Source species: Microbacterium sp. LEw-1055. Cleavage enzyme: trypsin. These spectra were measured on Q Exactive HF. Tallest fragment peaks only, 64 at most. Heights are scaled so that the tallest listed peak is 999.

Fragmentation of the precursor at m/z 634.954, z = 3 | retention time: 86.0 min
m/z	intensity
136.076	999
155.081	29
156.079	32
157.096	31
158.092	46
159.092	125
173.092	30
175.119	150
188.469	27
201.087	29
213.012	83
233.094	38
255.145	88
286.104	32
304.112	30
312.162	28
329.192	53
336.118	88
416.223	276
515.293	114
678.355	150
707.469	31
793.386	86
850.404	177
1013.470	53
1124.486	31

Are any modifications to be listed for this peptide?
None to report.

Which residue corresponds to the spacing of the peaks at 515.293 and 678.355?
The spacing of 163.062 matches tyrosine (Y), whose residue mass is 163.063.

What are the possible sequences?
1. WSISDTAEYGDYVSGPR (0.99)

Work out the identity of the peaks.
136.076  imm(Y)
155.081  int(GP)
158.092  y1-NH3
159.092  imm(W)
173.092  int(TA)
175.119  y1
201.087  int(AE)
255.145  y2-NH3
286.104  int(SDT-H2O)
304.112  int(SDT)
312.162  y3-NH3
329.192  y3
336.118  int(YGD)
416.223  y4
515.293  y5
678.355  y6
793.386  y7
850.404  y8
1013.470  y9

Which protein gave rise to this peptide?
Ketol-acid reductoisomerase (NADP(+)) (ilvC, A0A147F7R1, Microbacterium testaceum), residues 249 to 265.

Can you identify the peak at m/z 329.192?
m/z 329.192 corresponds to y3, i.e. the last 3 residues (GPR), charge 1+.

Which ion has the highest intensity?
m/z 136.076 is imm(Y): the immonium ion of tyrosine.

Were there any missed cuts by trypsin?
No, none.